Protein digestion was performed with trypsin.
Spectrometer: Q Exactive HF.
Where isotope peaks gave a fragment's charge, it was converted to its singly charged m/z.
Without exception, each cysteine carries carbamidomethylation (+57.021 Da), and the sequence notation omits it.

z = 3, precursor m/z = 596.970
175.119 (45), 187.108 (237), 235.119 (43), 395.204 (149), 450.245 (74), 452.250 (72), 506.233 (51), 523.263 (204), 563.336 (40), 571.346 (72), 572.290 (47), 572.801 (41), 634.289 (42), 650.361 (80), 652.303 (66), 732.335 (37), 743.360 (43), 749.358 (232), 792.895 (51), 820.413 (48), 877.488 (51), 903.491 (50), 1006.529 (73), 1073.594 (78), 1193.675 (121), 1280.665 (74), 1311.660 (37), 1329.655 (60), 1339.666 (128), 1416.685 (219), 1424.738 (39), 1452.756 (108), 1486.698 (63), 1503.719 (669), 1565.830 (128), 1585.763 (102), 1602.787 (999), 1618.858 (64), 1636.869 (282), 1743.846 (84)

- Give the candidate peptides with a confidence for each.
  SVVSSGEHENLSLFAGR
How sure: very strong

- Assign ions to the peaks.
  y1	175.119
b2	187.108
y4	450.245
y6	650.361
y14-H2O^2	743.360
y15-H2O^2	792.895
y8	877.488
y9	1006.529
y12	1329.655
y13	1416.685
y14	1503.719
y15-NH3	1585.763
y15	1602.787

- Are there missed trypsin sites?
  No missed cleavages.

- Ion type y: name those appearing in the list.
  y1, y4, y6, y8, y9, y12, y13, y14 and y15.

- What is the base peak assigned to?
  m/z 1602.787 is y15: the last 15 residues (VSSGEHENLSLFAGR), charge 1+.

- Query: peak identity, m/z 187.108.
  Peak at m/z 187.108, assigned b2: the first 2 residues (SV), charge 1+.